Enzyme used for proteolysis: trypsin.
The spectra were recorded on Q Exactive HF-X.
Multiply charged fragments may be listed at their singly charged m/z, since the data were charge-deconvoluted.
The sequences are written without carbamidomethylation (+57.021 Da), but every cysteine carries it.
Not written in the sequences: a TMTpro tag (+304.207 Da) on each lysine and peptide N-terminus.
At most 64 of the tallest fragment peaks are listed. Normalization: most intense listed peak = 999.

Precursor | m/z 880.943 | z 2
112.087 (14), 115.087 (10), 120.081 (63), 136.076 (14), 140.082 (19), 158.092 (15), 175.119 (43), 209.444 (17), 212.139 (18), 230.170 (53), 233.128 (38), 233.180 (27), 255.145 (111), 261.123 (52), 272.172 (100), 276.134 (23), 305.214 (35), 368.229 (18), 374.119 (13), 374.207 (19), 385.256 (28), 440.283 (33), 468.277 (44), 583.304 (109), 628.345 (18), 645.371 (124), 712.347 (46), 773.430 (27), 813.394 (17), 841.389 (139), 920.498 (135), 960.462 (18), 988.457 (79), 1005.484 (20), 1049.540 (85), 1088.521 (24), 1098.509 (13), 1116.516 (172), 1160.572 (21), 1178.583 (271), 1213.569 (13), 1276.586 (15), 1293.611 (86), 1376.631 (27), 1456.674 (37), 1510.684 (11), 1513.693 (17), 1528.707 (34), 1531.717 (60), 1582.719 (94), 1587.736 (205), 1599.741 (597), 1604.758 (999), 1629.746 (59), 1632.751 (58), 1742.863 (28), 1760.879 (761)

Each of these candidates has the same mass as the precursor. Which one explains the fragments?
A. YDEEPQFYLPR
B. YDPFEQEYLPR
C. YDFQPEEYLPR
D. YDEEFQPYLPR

YDEEFQPYLPR, listed as D. Counting the matched b and y ions gives 13 for A, 9 for B, 9 for C and 17 for D.

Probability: 0.99
Fragment matches: 112.087 [Imm-R-17] | 120.081 [Imm-F] | 136.076 [Imm-Y] | 158.092 [y1-17] | 175.119 [y1] | 255.145 [y2-17] | 272.172 [y2] | 305.214 [tag ion] | 368.229 [y3-17] | 374.119 [int DEE] | 374.207 [int PYL] | 385.256 [y3] | 440.283 [a1] | 468.277 [b1] | 583.304 [b2] | 628.345 [y5-17] | 645.371 [y5] | 712.347 [b3] | 773.430 [y6] | 813.394 [a4] | 841.389 [b4] | 920.498 [y7] | 960.462 [a5] | 988.457 [b5] | 1049.540 [y8] | 1088.521 [a6] | 1098.509 [b6-18] | 1116.516 [b6] | 1160.572 [y9-18] | 1178.583 [y9] | 1213.569 [b7] | 1276.586 [y10-17] | 1293.611 [y10] | 1376.631 [b8] | 1760.879 [p]